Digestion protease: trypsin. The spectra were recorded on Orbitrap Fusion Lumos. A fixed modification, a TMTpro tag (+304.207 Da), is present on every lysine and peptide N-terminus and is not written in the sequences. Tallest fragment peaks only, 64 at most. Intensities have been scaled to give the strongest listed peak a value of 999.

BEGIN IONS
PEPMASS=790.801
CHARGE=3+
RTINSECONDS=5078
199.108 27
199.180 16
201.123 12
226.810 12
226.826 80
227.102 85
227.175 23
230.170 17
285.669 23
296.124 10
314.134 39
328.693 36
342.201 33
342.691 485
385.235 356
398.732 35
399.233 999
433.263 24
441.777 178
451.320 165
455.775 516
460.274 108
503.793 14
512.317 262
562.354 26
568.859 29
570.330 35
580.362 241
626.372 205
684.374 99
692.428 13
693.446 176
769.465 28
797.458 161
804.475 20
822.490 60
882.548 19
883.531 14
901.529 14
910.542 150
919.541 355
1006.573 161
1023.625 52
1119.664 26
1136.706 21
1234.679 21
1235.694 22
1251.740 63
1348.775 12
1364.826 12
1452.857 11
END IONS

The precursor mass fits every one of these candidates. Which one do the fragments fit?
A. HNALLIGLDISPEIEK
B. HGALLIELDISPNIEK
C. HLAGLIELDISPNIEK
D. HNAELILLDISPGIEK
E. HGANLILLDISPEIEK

E, i.e. HGANLILLDISPEIEK.

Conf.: very strong, 99%
Peak annotations: 199.108 [internal PE-CO]; 199.180 [internal LI-CO]; 201.123 [internal IS]; 227.102 [internal PE]; 227.175 [internal LI]; 285.669 [b3^2]; 296.124 [internal SPE-H2O]; 314.134 [internal SPE]; 342.201 [internal LLD]; 342.691 [b4^2]; 399.233 [b5^2]; 451.320 [y1]; 455.775 [b6^2]; 460.274 [y5^2]; 503.793 [y6^2]; 512.317 [b7^2]; 562.354 [y2-H2O]; 568.859 [b8^2]; 570.330 [b3]; 580.362 [y2]; 626.372 [b9^2]; 684.374 [b4]; 693.446 [y3]; 769.465 [a5]; 797.458 [b5]; 804.475 [y4-H2O]; 822.490 [y4]; 882.548 [a6]; 901.529 [y5-H2O]; 910.542 [b6]; 919.541 [y5]; 1006.573 [y6]; 1023.625 [b7]; 1119.664 [y7]; 1136.706 [b8]; 1234.679 [y8]; 1251.740 [b9]; 1364.826 [b10]